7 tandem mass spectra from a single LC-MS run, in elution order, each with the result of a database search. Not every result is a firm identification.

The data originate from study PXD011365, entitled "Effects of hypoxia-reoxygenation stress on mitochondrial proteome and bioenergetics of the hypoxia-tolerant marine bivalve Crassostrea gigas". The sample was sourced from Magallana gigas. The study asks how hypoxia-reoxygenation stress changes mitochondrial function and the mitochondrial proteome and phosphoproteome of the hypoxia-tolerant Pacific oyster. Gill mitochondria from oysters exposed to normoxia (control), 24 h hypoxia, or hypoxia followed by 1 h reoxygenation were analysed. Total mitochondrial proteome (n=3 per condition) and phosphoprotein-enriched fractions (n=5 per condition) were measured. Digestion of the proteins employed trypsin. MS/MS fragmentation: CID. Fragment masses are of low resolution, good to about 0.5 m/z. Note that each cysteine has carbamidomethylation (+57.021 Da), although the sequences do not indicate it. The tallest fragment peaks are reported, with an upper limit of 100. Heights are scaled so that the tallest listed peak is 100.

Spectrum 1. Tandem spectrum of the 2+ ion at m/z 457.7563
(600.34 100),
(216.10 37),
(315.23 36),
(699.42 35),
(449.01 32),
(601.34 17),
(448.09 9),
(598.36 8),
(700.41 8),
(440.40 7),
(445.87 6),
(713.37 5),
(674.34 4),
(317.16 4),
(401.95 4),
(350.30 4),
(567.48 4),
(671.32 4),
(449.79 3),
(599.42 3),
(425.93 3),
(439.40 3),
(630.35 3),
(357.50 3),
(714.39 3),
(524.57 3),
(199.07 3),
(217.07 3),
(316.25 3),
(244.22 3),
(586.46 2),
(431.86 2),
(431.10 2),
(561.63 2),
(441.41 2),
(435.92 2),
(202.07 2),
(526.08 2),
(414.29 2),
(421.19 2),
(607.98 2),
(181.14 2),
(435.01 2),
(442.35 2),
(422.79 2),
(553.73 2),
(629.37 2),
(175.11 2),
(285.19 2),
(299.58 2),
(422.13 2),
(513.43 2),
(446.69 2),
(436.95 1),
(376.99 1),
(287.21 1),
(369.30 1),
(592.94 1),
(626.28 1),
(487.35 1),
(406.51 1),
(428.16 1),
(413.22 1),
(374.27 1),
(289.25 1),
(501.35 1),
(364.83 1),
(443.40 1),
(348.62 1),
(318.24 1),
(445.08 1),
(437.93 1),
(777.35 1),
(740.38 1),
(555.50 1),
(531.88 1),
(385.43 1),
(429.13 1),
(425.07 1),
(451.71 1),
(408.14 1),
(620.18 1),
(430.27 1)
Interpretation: unidentified
Measured neutral mass: 913.498 Da

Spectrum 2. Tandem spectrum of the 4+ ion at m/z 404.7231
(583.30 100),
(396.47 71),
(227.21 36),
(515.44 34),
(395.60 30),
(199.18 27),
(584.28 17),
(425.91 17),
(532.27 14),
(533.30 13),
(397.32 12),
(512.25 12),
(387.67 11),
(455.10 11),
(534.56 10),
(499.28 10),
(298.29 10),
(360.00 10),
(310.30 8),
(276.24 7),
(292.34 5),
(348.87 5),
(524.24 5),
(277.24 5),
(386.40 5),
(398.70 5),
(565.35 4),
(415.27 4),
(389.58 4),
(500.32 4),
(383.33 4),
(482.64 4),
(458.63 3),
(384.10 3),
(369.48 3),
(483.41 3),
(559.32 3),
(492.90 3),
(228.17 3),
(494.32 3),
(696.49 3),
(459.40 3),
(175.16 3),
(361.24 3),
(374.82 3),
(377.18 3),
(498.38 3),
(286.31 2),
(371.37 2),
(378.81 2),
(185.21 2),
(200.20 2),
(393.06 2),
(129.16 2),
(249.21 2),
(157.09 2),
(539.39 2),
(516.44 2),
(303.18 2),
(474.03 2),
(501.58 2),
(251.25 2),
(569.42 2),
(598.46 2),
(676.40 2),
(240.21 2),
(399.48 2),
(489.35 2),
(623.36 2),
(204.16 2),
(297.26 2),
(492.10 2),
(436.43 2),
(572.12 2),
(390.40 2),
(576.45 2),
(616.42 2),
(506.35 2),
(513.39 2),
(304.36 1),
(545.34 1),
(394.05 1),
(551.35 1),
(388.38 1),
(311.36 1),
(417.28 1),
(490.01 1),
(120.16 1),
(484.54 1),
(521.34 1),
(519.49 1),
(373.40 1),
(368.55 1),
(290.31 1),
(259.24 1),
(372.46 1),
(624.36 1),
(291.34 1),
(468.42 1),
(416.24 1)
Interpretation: not identified
Measured neutral mass: 1614.863 Da

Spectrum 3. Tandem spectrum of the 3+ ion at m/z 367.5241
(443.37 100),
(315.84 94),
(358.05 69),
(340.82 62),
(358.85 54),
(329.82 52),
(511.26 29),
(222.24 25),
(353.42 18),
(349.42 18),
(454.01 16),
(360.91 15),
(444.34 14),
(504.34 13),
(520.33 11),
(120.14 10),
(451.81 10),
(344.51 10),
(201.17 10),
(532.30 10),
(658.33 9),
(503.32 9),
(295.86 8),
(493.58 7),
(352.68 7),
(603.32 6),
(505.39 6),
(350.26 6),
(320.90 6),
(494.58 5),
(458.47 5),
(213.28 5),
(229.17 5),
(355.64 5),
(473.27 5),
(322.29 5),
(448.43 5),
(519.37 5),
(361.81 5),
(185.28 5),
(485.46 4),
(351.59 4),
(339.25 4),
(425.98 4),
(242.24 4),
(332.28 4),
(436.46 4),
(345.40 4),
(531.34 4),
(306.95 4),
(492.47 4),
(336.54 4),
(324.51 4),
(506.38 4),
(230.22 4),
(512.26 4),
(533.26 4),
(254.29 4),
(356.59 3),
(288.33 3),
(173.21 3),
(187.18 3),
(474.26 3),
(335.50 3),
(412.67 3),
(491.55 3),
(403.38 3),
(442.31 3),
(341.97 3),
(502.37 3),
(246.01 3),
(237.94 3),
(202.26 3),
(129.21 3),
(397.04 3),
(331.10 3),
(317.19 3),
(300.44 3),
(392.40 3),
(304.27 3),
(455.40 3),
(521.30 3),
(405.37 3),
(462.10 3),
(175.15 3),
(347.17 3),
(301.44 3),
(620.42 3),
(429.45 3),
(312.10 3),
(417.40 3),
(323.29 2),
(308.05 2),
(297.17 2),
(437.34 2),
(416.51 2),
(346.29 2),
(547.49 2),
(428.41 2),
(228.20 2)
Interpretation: MHEIFPQAK
ID confidence: outside chance
Measured neutral mass: 1099.550 Da
Peak identities:
imm. F: 120.14
y2-17: 201.17
y4(2+): 222.24
y5(2+): 295.86
b5(2+): 329.82
y4: 443.37
y4 M+1: 444.34
b4: 511.26
b4 M+1: 512.26
b5: 658.33

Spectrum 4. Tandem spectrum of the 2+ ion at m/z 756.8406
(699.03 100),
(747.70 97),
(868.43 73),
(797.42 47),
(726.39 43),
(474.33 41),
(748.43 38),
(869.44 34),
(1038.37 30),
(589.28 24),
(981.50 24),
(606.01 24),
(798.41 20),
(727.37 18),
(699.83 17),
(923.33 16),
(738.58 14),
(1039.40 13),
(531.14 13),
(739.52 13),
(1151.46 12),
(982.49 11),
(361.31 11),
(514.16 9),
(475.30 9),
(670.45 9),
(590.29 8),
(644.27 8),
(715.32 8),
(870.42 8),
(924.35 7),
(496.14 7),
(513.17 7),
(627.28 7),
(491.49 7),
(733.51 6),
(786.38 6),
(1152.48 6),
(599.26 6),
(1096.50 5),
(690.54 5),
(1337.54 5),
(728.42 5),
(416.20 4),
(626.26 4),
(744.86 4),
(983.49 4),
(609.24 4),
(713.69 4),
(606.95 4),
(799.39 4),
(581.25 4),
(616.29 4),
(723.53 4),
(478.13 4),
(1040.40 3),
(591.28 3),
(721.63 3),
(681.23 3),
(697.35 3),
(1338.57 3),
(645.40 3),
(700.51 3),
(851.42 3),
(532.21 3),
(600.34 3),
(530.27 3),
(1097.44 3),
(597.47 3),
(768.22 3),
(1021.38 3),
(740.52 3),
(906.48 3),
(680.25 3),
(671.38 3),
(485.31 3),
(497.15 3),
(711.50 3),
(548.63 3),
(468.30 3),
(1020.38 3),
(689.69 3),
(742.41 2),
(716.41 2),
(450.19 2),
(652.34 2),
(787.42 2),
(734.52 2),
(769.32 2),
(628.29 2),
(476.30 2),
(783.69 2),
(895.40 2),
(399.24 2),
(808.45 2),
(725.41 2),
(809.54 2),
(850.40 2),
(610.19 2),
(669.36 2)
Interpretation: no confident match
Measured neutral mass: 1511.667 Da

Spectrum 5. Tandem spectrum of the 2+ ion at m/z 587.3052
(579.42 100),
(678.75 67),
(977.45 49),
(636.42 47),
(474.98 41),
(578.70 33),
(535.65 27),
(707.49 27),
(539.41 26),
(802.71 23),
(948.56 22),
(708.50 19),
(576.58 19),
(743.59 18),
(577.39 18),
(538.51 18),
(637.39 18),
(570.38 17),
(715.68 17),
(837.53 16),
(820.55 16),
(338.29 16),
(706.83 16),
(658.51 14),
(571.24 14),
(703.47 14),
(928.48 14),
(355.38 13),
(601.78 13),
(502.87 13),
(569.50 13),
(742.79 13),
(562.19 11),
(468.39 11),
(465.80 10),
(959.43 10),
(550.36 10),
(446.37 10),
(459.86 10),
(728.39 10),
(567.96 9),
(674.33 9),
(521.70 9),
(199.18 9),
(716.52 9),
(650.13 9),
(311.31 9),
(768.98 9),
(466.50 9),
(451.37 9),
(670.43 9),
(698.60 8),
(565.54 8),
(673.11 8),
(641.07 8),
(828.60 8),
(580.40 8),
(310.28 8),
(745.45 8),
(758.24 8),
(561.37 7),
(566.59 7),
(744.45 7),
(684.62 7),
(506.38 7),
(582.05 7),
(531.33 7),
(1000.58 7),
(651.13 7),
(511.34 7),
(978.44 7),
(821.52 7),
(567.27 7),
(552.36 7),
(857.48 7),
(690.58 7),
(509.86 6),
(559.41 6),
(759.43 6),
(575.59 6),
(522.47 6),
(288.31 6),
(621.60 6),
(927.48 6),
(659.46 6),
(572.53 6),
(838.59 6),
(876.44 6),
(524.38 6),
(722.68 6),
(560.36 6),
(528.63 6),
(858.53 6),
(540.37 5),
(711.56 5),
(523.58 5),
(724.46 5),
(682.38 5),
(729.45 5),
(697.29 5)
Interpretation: no confident match
Measured neutral mass: 1172.596 Da

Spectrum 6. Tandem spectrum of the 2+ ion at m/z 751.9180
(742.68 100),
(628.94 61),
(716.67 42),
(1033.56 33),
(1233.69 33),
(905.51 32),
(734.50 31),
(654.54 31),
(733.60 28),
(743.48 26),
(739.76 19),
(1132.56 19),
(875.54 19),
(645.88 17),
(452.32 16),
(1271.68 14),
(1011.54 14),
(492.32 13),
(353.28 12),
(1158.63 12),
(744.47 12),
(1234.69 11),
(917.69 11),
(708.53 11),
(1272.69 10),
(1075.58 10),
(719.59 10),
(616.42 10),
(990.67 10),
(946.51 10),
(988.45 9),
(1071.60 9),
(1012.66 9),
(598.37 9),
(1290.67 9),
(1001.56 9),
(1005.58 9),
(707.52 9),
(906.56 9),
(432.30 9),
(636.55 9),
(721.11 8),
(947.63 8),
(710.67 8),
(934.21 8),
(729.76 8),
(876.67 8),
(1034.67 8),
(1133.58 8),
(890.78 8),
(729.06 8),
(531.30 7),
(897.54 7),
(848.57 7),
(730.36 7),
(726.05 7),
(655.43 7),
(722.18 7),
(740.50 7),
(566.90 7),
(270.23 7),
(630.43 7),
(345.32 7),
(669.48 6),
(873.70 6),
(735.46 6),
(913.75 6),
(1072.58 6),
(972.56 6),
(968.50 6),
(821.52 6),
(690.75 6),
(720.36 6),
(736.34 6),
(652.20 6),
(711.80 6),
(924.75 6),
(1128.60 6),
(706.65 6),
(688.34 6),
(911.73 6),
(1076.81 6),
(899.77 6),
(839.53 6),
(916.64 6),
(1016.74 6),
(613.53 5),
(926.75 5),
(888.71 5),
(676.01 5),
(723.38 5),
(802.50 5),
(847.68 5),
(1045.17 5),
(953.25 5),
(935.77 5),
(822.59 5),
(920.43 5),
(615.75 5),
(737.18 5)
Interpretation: VISQSLMNVVGDIK
ID confidence: probable
Measured neutral mass: 1501.821 Da; Order not fixed by the main ion series: V1-I2, S3-Q4, M7-N8, D12-K14
Peak identities:
y4: 432.30
y5: 531.30
y6: 630.43
y12(2+): 645.88
prec-18(2+): 742.68
y8: 875.54
y8 M+1: 876.67
b9: 972.56
y9: 988.45
b10: 1071.60
b10 M+1: 1072.58
y10: 1075.58
b11: 1128.60
y12: 1290.67

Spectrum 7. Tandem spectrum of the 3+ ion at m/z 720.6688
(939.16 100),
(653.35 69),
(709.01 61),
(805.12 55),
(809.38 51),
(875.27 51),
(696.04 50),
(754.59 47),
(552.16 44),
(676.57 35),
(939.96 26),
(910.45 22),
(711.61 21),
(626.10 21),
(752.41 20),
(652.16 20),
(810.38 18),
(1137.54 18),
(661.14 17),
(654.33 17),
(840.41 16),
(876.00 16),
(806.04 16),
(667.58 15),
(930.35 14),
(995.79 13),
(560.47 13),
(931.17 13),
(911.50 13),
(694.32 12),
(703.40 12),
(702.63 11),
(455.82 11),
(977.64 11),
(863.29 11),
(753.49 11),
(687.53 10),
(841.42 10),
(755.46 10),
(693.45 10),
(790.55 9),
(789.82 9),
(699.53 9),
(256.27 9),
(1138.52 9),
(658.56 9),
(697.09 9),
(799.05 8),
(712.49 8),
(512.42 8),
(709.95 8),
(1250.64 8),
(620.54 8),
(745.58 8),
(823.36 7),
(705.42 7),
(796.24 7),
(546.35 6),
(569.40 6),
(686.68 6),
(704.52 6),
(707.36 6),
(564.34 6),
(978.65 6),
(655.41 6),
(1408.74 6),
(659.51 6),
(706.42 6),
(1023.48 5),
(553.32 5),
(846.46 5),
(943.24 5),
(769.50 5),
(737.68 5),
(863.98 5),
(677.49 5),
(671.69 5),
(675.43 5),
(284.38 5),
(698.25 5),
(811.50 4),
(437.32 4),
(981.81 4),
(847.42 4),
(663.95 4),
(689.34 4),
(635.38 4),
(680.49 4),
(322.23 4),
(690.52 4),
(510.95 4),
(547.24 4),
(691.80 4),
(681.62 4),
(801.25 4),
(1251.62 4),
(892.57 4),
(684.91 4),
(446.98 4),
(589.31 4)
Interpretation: STGGNFFEPTVLTGVTDDM[Oxidation]R
ID confidence: secure
Organism: Magallana gigas; Measured neutral mass: 2158.985 Da; Order not fixed by the main ion series: S1-F6, F7-E8, P9-V11, M19-R20
Peak identities:
y2: 322.23
y3: 437.32
y8(2+): 455.82
y9(2+): 512.42
b6-18: 546.35
y4: 552.16
y4 M+1: 553.32
b11-18(2+): 560.47
b6: 564.34
b11(2+): 569.40
b12(2+): 626.10
y5-18: 635.38
y5: 653.35
y5 M+1: 654.33
y12(2+): 661.14
b13-18(2+): 667.58
b13(2+): 676.57
b7-17: 694.32
b14-18(2+): 696.04
y6: 752.41
y6 M+1: 753.49
b15(2+): 754.59
y14(2+): 799.05
b16(2+): 805.12
y7: 809.38
y7 M+1: 810.38
b8-17: 823.36
b8: 840.41
b8 M+1: 841.42
y8: 910.45
y8 M+1: 911.50
y18-18(2+): 977.64
y9: 1023.48
b11: 1137.54
b11 M+1: 1138.52
b12: 1250.64
b12 M+1: 1251.62
b14: 1408.74